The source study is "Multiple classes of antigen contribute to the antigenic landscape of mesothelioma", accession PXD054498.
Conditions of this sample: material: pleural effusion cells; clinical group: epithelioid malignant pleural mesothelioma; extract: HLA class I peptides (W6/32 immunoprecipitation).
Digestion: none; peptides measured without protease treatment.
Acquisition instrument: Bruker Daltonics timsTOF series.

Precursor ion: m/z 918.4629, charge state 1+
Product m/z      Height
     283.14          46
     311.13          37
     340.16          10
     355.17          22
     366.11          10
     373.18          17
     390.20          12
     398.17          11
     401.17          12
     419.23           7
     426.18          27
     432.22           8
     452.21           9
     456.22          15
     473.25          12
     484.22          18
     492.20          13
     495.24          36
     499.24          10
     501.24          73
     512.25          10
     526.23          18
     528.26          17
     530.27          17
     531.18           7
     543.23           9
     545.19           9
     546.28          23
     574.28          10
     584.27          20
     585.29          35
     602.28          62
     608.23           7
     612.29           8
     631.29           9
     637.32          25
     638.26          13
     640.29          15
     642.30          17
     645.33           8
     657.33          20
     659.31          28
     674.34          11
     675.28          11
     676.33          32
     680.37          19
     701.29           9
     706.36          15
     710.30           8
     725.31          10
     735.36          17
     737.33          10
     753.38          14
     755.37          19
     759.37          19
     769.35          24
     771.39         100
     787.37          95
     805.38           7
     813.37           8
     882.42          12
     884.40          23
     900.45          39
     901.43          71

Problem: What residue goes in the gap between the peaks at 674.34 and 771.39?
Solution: The spacing comes out at 97.05. That corresponds to proline (P), residue mass 97.05.

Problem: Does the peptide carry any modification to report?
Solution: None.

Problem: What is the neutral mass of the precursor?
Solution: 917.456 Da, the result of (m/z minus 1.00728) times 1.

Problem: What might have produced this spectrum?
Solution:
* FPQQTGQL (firm, 99%)

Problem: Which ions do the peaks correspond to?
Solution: 373.18 = b3+ | 473.25 = a4+ | 484.22 = b4-NH3+ | 501.24 = b4+ | 512.25 = PQQTG internal | 546.28 = y5+ | 584.27 = b5-H2O+ | 602.28 = b5+ | 640.29 = PQQTGQ internal | 659.31 = b6+ | 674.34 = y6+ | 753.38 = y7-H2O+ | 759.37 = a7+ | 769.35 = b7-H2O+ | 771.39 = y7+ | 787.37 = b7+ | 900.45 = precursor-H2O+ | 901.43 = precursor-NH3+

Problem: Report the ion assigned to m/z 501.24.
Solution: Identity of m/z 501.24: b4+ - the first 4 residues (FPQQ), charge 1+.

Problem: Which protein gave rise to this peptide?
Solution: Hepcidin (HAMP, P81172), residues 27 to 34.

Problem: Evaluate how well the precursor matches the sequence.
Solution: Against the calculated m/z of 918.4680, the error is -5.5 ppm.